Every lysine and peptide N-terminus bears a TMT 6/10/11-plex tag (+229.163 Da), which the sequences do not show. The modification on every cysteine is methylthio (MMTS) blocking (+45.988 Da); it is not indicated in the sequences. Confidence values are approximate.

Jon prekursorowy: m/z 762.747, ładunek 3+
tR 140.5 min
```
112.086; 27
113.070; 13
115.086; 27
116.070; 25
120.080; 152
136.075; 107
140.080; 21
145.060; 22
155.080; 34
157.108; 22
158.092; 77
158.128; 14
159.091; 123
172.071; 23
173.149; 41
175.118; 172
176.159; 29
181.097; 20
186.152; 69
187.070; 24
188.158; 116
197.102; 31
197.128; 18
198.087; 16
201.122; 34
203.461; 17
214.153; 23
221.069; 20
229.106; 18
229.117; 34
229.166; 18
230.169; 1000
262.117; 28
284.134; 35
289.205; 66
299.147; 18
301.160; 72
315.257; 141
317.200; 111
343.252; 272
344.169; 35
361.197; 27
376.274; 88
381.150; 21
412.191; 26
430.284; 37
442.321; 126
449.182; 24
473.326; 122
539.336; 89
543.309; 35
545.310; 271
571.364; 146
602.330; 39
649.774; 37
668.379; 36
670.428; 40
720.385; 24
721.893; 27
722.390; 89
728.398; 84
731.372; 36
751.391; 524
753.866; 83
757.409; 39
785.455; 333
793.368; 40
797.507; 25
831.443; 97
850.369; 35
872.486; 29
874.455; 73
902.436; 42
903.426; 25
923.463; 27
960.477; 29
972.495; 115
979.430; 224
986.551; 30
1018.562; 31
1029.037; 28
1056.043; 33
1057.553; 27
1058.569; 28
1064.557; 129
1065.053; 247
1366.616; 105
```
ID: LVEVDSGRQIEYEYK (99%)
Modified residues: only the fixed ones | Formula: C97[13C]8H166N22[15N]2O32 | Monoisotopic mass: 2285.2309 Da | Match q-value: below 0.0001 | Neutral mass: 2285.219 Da | Order not fixed by the main ion series: G7-R8, Q9-I10
Fragment assignments:
| m/z | ion |
|---|---|
| 376.274 | y1 +K |
| 539.336 | y2 +Y |
| 668.379 | y3 +E |
| 831.443 | y4 +Y |
| 960.477 | y5 +E |
| 751.391 | y10 2+ |
| 972.495 | y14 2+ |
| 343.252 | b1 +L |
| 442.321 | b2 +V |
| 571.364 | b3 +E |
| 670.428 | b4 +V |
| 785.455 | b5 +D |
| 872.486 | b6 +S |
| 543.309 | b8 2+ +GR |
| 728.398 | b11 2+ +QIE |
| 874.455 | b13 2+ +YE |
| 315.257 | a1 |
| 301.160 | internal-SGR |
| 112.086 | immonium R-NH3 |
| 136.075 | immonium Y |
| 230.169 | tag ion |

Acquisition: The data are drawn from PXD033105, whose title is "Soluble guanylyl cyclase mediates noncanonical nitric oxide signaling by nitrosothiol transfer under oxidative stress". The study covers Mus musculus and Rattus norvegicus. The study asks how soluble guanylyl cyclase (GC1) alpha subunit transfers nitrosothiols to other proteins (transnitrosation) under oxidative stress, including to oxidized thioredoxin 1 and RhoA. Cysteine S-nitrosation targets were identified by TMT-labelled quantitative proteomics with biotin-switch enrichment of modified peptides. enzyme=trypsin. Instrument of acquisition: Q Exactive HF.